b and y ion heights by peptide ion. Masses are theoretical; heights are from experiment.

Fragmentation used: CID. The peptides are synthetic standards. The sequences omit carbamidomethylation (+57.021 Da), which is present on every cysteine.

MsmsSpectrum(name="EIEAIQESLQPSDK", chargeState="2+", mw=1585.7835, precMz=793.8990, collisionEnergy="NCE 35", MZ=[262.14, 349.17, 372.18, 443.21, 446.22, 516.25, 556.30, 572.80, 574.28, 672.84, 684.36, 687.37, 729.38, 774.40, 813.40, 900.43, 903.44, 1013.51, 1031.50, 1141.57, 1144.58, 1215.62, 1325.66, 1344.66, 1440.69, 1457.75], ab=[20, 40, 20, 71, 1000, 10, 141, 20, 172, 61, 61, 91, 91, 172, 81, 81, 151, 232, 354, 636, 121, 71, 71, 51, 30, 10], assignment=["y2", "y3", "b3", "b4", "y4", "y9(2+)", "b5", "y10(2+)", "y5", "y12(2+)", "b6", "y6", "y13(2+)", "y7", "b7", "b8", "y8", "b9", "y9", "b10", "y10", "y11", "b12", "y12", "b13", "y13"])

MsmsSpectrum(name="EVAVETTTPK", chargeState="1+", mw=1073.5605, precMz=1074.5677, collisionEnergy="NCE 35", MZ=[345.21, 399.22, 446.26, 528.27, 547.31, 629.31, 676.35, 730.36, 775.42, 831.41, 846.46, 928.46, 945.53], ab=[260, 200, 260, 200, 1000, 440, 900, 180, 400, 240, 440, 40, 260], assignment=["y3", "b4", "y4", "b5", "y5", "b6", "y6", "b7", "y7", "b8", "y8", "b9", "y9"])

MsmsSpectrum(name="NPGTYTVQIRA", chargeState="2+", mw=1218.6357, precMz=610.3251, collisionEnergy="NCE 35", MZ=[212.10, 246.16, 269.12, 359.24, 370.17, 425.74, 487.30, 504.78, 533.24, 553.30, 565.80, 586.37, 634.28, 687.41, 733.35, 850.48, 861.41, 951.53, 974.49, 1008.55], ab=[40, 90, 20, 100, 70, 30, 330, 50, 40, 1000, 350, 170, 40, 380, 60, 340, 50, 180, 60, 130], assignment=["b2", "y2", "b3", "y3", "b4", "y7(2+)", "y4", "y9(2+)", "b5", "y10(2+)", "b10(2+)", "y5", "b6", "y6", "b7", "y7", "b8", "y8", "b9", "y9"])